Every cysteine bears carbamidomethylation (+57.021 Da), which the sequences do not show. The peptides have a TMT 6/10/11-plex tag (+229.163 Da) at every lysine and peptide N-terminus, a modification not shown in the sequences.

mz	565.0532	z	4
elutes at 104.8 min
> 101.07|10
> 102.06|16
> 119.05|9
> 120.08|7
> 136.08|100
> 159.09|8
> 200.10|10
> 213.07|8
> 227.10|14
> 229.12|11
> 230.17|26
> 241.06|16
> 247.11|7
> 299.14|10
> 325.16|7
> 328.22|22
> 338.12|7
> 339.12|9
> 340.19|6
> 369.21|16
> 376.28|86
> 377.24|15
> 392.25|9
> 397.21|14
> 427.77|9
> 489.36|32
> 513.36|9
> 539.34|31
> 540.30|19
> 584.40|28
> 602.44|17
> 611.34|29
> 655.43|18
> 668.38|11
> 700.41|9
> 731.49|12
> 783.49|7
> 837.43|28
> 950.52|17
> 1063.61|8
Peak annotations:
m/z 376.28: y1
m/z 539.34: y2
m/z 668.38: y3
m/z 377.24: b1
m/z 540.30: b2
m/z 611.34: b3
m/z 837.43: b5
m/z 950.52: b6
m/z 1063.61: b7
m/z 227.10: int(PE)
m/z 340.19: int(PEL)
m/z 102.06: immonium E
m/z 120.08: immonium F
m/z 136.08: immonium Y
m/z 230.17: tag ion
Peptide: FYAPELLYYAEEYK
Confidence: near certain
Theoretical neutral mass: 2256.1760 Da
Precursor mass error: +3.4 ppm
Protein: Albumin (ALB, P49064)
Organism: Felis catus
Cleavage: one end was not made by the enzyme
Residues whose order the peaks leave open: P4-E5, Y8-E11

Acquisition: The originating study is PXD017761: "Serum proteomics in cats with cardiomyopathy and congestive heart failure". Taxonomy: Felis catus. The study looks for serum protein biomarkers of feline primary cardiomyopathy with congestive heart failure. Serum from cats with cardiomyopathy and congestive heart failure, cats with asymptomatic cardiomyopathy and healthy cats was compared by TMT-based quantitative proteomics. Each run is a TMT sixplex pool of five samples plus a pooled internal standard. Peptides were produced with trypsin as the protease. MS/MS acquired on Q Exactive.